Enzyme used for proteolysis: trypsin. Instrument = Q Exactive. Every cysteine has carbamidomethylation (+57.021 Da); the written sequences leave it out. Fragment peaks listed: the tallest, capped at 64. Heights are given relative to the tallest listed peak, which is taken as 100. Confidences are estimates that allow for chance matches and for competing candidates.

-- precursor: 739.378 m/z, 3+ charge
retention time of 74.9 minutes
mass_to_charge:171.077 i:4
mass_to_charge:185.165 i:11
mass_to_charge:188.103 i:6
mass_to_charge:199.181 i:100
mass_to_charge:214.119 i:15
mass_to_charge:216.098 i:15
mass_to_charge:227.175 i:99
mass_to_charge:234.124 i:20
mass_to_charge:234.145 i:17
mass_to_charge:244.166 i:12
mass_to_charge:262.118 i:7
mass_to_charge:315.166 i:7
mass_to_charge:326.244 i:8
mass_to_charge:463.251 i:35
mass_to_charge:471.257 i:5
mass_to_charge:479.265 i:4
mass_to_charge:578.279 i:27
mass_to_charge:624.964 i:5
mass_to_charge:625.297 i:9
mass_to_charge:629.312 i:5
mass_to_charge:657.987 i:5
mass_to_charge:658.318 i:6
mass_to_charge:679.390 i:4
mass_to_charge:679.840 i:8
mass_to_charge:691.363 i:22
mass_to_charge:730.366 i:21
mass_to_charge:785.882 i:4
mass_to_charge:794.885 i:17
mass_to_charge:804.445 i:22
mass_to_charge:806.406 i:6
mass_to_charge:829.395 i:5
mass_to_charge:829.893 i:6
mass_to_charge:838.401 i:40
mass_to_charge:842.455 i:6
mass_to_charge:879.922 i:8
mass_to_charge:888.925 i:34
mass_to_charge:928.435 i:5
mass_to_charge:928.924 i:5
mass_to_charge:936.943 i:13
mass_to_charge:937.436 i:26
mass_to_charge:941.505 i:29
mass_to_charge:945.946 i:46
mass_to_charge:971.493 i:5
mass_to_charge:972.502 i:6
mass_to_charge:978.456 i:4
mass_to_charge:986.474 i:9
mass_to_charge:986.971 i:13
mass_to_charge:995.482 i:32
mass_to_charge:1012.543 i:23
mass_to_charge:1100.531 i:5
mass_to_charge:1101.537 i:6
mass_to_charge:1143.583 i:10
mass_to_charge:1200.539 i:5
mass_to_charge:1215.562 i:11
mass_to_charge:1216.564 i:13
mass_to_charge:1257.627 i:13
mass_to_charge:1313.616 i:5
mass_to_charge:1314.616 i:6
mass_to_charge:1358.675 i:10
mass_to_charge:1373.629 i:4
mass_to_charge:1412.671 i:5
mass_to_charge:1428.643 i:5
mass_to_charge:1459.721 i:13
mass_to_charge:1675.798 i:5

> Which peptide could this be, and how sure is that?
LLVNTSETTNMAHLIDTQSK [high]

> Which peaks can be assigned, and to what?
| m/z | ion |
|---|---|
| 234.145 | y2 |
| 463.251 | y4 |
| 578.279 | y5 |
| 691.363 | y6 |
| 804.445 | y7 |
| 941.505 | y8 |
| 471.257 | y8(2+) |
| 1012.543 | y9 |
| 1143.583 | y10 |
| 1257.627 | y11 |
| 629.312 | y11(2+) |
| 1358.675 | y12 |
| 679.840 | y12(2+) |
| 1459.721 | y13 |
| 730.366 | y13(2+) |
| 794.885 | y14(2+) |
| 1675.798 | y15 |
| 838.401 | y15(2+) |
| 888.925 | y16(2+) |
| 945.946 | y17(2+) |
| 995.482 | y18(2+) |
| 227.175 | b2 |
| 326.244 | b3 |
| 785.882 | y14-H2O(2+) |
| 829.395 | y15-H2O(2+) |
| 829.893 | y15-NH3(2+) |
| 879.922 | y16-H2O(2+) |
| 936.943 | y17-H2O(2+) |
| 937.436 | y17-NH3(2+) |
| 986.474 | y18-H2O(2+) |
| 986.971 | y18-NH3(2+) |
| 199.181 | a2 |
| 188.103 | internal NT-CO |
| 214.119 | internal VN |
| 216.098 | internal NT |
| 315.166 | internal VNT |
| 479.265 | internal HLID |

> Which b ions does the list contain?
b2 and b3.